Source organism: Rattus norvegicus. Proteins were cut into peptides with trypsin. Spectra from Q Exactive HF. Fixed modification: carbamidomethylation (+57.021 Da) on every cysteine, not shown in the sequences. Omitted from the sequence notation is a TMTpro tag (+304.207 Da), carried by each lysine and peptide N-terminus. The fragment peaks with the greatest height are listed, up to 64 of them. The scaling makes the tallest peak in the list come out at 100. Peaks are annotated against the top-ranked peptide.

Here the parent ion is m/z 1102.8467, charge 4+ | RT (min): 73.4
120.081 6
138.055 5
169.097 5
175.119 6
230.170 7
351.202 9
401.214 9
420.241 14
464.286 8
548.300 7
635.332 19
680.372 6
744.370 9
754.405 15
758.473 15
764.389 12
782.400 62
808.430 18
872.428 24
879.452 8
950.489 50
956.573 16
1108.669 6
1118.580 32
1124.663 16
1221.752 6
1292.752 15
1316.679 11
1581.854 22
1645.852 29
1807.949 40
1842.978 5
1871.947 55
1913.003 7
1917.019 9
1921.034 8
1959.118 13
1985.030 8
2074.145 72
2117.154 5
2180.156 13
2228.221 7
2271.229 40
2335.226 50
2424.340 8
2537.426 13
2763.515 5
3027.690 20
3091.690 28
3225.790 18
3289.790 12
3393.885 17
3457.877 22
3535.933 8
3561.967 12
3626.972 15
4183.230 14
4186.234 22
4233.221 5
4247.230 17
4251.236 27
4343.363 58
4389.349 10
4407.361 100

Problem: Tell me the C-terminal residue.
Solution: Arginine [R].

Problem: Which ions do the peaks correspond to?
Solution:
m/z 120.081: imm F
m/z 169.097: PA internal
m/z 175.119: y1
m/z 351.202: PGPV internal
m/z 401.214: y3
m/z 420.241: b1
m/z 464.286: PGPVI internal
m/z 548.300: b2
m/z 635.332: b3
m/z 680.372: y6-CH4SO
m/z 744.370: y6
m/z 754.405: a4
m/z 758.473: PLKD internal
m/z 764.389: b4-H2O
m/z 782.400: b4
m/z 808.430: y8-CH4SO
m/z 872.428: y8
m/z 879.452: b5
m/z 950.489: b6
m/z 956.573: PTPLKD internal
m/z 1118.580: b8
m/z 1316.679: b10
m/z 1581.854: y12-CH4SO
m/z 1645.852: y12
m/z 1807.949: y14-CH4SO
m/z 1871.947: y14
m/z 1921.034: y15-CH4SO
m/z 1959.118: b13
m/z 1985.030: y15
m/z 2074.145: b14
m/z 2117.154: y17-CH4SO
m/z 2228.221: b16
m/z 2271.229: y19-CH4SO
m/z 2335.226: y19
m/z 2424.340: b18
m/z 2537.426: b19
m/z 2763.515: b21
m/z 3626.972: y29

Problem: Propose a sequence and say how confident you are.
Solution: DQSFPAPAPTPLKDPGPVIPEPEKDGAPM[Oxidation]VPER
ID confidence: 99%
Competing matches: n/a

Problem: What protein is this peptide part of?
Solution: Microtubule-associated protein 6 (Map6, Q63560), residues 756 to 788.

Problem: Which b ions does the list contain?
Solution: b1, b2, b3, b4, b5, b6, b8, b10, b13, b14, b16, b18, b19 and b21.

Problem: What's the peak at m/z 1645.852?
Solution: The signal at m/z 1645.852 corresponds to y12, namely the last 12 residues (PEKDGAPMVPER), charge 1+.

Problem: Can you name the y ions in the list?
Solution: y1, y3, y6, y8, y12, y14, y15, y19 and y29.